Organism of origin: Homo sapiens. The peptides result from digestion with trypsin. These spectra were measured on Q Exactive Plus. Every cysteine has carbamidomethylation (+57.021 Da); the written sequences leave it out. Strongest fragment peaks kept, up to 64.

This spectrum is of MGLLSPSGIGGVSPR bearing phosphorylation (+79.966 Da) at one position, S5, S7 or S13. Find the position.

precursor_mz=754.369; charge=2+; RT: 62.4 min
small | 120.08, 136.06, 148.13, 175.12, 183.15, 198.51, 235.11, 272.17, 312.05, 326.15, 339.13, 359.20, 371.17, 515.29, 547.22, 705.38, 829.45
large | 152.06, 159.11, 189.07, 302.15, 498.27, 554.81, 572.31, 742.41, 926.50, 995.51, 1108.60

S5 bears the modification, and the peptide is MGLLS(ph)PSGIGGVSPR. The ion evidence from y9 at 829.45 and y10 at 926.50 matches a modified S5 and not a modification on S7. Placement on S5 fits y6 at 572.31, y8 at 742.41 and y10 at 926.50; placement on S13 does not.

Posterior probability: 99%
Matched peaks: 926.50: y10, 572.31: y6, 498.27: y5-NH3, 189.07: b2, 554.81: y12-H3PO4 2+, 742.41: y8, 995.51: y11-H3PO4, 302.15: b3, 1108.60: y12-H3PO4, 829.45: y9, 705.38: prec-H3PO4 2+, 175.12: y1, 359.20: y3, 272.17: y2, 515.29: y5